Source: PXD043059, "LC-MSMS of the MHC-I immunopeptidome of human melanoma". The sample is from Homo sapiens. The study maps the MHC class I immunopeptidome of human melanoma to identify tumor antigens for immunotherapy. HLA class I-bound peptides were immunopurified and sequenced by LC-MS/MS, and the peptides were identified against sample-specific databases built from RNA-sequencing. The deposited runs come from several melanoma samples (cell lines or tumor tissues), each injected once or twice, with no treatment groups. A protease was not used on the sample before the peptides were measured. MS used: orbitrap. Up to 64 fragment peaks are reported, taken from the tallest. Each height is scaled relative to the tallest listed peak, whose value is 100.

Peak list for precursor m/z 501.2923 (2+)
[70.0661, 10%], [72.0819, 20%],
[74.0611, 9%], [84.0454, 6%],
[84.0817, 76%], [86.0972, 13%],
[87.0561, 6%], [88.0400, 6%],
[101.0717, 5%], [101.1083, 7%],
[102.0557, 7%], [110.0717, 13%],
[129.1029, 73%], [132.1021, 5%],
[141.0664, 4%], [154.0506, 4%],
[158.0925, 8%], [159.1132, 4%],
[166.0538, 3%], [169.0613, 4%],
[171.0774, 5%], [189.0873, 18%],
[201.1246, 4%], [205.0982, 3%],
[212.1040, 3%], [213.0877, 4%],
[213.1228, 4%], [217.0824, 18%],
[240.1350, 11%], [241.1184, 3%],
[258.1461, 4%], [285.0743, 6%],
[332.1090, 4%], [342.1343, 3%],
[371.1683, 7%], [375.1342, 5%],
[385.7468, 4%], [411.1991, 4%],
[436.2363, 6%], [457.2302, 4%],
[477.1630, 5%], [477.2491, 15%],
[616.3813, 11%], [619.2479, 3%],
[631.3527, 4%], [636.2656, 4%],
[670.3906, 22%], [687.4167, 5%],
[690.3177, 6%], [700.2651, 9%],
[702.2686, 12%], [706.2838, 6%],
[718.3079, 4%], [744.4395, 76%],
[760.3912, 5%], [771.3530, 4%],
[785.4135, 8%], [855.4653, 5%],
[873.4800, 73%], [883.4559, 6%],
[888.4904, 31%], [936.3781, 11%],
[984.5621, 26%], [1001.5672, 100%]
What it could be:
- KEGATIRNI: 99%
Modified residues: none | Formula: C42H76N14O14 | Precursor mass error: +3.5 ppm | Cleavages seen: 5 of 8 | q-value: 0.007
Peaks accounted for:
mz,ion
132.1021,y1
616.3813,y5
687.4167,y6
744.4395,y7
873.4800,y8
258.1461,b2
670.3906,y6-NH3
855.4653,y8-H2O
240.1350,b2-H2O
241.1184,b2-NH3
101.1083,a1
74.0611,imm T
84.0454,imm E-H2O
84.0817,imm K-NH3
86.0972,imm L/I
87.0561,imm N
102.0557,imm E